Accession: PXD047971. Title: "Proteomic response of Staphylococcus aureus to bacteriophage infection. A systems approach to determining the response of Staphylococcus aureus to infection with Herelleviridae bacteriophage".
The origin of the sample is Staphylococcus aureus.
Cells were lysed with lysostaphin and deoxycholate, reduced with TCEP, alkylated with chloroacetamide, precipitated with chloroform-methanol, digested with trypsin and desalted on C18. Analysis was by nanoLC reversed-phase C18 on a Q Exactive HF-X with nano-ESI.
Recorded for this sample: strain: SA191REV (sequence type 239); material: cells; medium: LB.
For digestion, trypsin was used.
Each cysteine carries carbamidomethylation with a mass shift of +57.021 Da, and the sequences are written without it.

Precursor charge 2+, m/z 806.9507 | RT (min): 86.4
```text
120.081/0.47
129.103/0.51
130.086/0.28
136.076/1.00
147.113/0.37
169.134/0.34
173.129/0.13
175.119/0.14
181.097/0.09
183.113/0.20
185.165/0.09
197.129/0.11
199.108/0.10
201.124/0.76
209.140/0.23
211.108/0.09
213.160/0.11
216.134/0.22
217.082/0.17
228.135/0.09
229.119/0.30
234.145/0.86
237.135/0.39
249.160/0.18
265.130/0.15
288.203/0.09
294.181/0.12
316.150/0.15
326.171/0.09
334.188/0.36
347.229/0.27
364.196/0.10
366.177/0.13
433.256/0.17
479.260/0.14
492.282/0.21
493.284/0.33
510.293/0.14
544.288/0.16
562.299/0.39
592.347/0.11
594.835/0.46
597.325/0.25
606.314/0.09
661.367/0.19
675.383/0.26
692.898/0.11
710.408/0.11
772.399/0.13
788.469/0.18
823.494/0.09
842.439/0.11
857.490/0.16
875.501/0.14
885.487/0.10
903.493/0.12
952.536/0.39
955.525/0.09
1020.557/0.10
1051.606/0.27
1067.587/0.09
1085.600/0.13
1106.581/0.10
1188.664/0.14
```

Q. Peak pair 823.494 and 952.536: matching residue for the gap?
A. Delta = 129.042; match: glutamate (E) (residue mass 129.043).

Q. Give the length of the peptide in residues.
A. It has 14 residues.

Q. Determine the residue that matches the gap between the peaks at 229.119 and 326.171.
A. Difference 97.052, in line with proline (P) (residue mass 97.053).

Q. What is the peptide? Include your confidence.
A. EVPVHVELISYISK
Confidence: 0.99
Close rivals: nothing close

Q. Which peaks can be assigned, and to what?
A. 129.103 is y1-H2O+; 130.086 is y1-NH3+; 136.076 is imm. Y; 147.113 is y1+; 169.134 is VP-CO internal; 197.129 is VP internal; 201.124 is a2+; 209.140 is VH-CO internal; 211.108 is b2-H2O+; 216.134 is y2-H2O+; 229.119 is b2+; 234.145 is y2+; 237.135 is VH internal; 326.171 is b3+; 334.188 is PVH internal; 347.229 is y3+; 366.177 is HVE internal; 433.256 is VPVH internal; 479.260 is HVEL internal; 492.282 is y4-H2O+; 510.293 is y4+; 544.288 is b5-H2O+; 562.299 is b5+; 594.835 is y10++; 597.325 is y5+; 661.367 is b6+; 675.383 is PVHVEL internal; 692.898 is y12++; 710.408 is y6+; 772.399 is b7-H2O+; 823.494 is y7+; 875.501 is a8+; 885.487 is b8-H2O+; 903.493 is b8+; 952.536 is y8+; 1051.606 is y9+; 1085.600 is b10-H2O+; 1188.664 is y10+

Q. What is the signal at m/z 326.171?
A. At m/z 326.171 the ion is b3+, which denotes the first 3 residues (EVP), charge 1+.

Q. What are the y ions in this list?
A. y1, y2, y3, y4, y5, y6, y7, y8, y9, y10 and y12.